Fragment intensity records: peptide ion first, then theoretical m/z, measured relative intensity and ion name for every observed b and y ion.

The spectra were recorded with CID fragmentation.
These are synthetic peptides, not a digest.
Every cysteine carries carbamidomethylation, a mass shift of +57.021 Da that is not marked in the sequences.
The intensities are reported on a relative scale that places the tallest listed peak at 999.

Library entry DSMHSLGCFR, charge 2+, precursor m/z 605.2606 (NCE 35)
175.119 57 y1
322.187 71 y2
326.665 29 y5++
438.711 585 y7++
444.671 29 b8++
471.166 200 b4
482.218 114 y3
504.231 143 y8++
518.205 57 b9++
539.240 757 y4
547.747 557 y9++
558.198 214 b5
652.324 400 y5
671.282 128 b6
728.303 57 b7
739.356 999 y6
876.414 243 y7
888.334 43 b8
1007.455 29 y8
1035.402 71 b9

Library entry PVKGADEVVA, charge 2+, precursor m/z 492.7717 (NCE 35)
189.123 130 y2
197.128 30 b2
284.658 40 b6++
325.223 40 b3
349.179 20 b7++
382.245 10 b4
394.711 10 y8++
398.714 749 b8++
417.234 30 y4
444.245 170 y9++
448.248 999 b9++
453.282 50 b5
568.309 80 b6
660.320 20 y7
697.352 100 b7
788.415 70 y8
796.420 899 b8
895.488 30 b9

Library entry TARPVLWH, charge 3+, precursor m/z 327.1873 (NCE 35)
156.077 70 y1
173.092 80 b2
213.627 10 b4++
228.124 60 y3++
263.161 60 b5++
319.703 50 b6++
342.156 100 y2
404.235 839 y6++
412.742 10 b7++
439.753 999 y7++
455.240 170 y3
525.314 60 b5
554.309 20 y4
638.398 10 b6

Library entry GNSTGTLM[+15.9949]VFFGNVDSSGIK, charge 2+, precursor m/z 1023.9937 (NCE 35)
317.218 40 y3
360.151 20 b4
404.250 50 y4
491.282 220 y5
512.259 20 y10++
518.221 40 b6
606.309 190 y6
631.305 40 b7
635.327 50 y12++
705.378 140 y7
765.387 40 y14++
778.340 150 b8
815.911 50 y15++
819.421 200 y8
844.422 240 y16++
876.442 789 y9
877.408 350 b9
894.945 240 y17++
938.461 220 y18++
995.483 410 y19++
1170.579 999 y11
1171.545 629 b11
1228.567 90 b12
1269.647 480 y12
1342.610 50 b13
1416.683 460 y13
1441.678 80 b14
1529.767 180 y14
1556.705 90 b15
1630.815 30 y15
1643.737 30 b16
1687.836 80 y16
1730.769 40 b17
1787.791 40 b18
1788.884 30 y17
1900.875 70 b19

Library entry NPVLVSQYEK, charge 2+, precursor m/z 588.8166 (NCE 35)
212.103 90 b2
276.155 40 y2
311.171 370 b3
424.255 350 b4
439.219 110 y3
483.269 70 y8++
523.324 250 b5
531.795 380 y9++
567.277 140 y4
610.356 60 b6
654.309 769 y5
738.414 40 b7
753.378 999 y6
866.462 809 y7
901.478 40 b8
965.530 160 y8
1030.520 90 b9

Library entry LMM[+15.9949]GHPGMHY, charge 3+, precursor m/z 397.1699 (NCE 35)
182.081 150 y1
225.594 30 y3++
245.132 70 b2
293.627 30 b5++
302.631 120 y5++
319.140 20 y2
342.154 20 b6++
371.160 30 y6++
473.189 999 y8++
504.714 60 b9++
507.202 30 y4
538.709 310 y9++
586.248 40 b5
604.255 50 y5

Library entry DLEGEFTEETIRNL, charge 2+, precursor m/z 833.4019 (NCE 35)
246.145 40 y2
358.161 50 b3
402.246 320 y3
415.182 50 b4
488.259 50 y8++
515.330 130 y4
544.225 80 b5
616.378 150 y5
626.314 20 y10++
654.825 70 y11++
691.293 100 b6
710.833 430 b12++
719.346 180 y12++
745.420 200 y6
767.855 999 b13++
775.888 260 y13++
792.341 80 b7
874.463 110 y7
921.384 80 b8
975.511 180 y8
1050.426 130 b9
1122.579 170 y9
1151.474 90 b10
1251.622 60 y10
1264.558 100 b11
1308.643 110 y11
1420.659 260 b12
1437.686 30 y12